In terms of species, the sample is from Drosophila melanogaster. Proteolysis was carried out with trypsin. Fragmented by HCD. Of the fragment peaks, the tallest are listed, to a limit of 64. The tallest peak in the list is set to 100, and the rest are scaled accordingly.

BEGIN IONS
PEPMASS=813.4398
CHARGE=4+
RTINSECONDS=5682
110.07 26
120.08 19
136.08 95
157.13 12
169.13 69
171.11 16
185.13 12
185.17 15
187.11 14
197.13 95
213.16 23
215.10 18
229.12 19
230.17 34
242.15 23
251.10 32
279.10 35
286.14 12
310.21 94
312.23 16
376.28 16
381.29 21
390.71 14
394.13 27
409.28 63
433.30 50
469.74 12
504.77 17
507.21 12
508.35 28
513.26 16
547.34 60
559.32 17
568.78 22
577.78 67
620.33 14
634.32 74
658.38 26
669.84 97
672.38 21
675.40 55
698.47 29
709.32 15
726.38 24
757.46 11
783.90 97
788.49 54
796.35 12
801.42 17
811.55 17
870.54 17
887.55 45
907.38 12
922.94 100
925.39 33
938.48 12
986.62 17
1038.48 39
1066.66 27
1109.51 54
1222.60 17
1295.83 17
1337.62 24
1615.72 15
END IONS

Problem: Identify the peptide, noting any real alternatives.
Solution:
  VDIDEHSELALDYDVAAVPVLVVLQNGK(+229.16) (confidence 0.99)

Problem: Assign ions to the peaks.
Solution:
- imm. H, 110.07
- imm. Y, 136.08
- a2, 187.11
- b2, 215.10
- intact tag, 230.17
- int. VAA, 242.15
- int. DVA, 286.14
- int. PVL, 310.21
- int. VLV, 312.23
- y1, 376.28
- int. DYD, 394.13
- int. VPVL, 409.28
- y2, 433.30
- int. LDYD, 507.21
- int. PVLVV, 508.35
- y3, 547.34
- y4-NH3, 658.38
- y4, 675.40
- b6, 709.32
- y5, 788.49
- b7, 796.35
- y6, 887.55
- b8-H2O, 907.38
- b8, 925.39
- y7, 986.62
- b9, 1038.48
- b10, 1109.51
- b11, 1222.60
- y10, 1295.83
- b12, 1337.62
- b14, 1615.72

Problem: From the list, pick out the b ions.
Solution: b2, b6, b7, b8, b9, b10, b11, b12 and b14.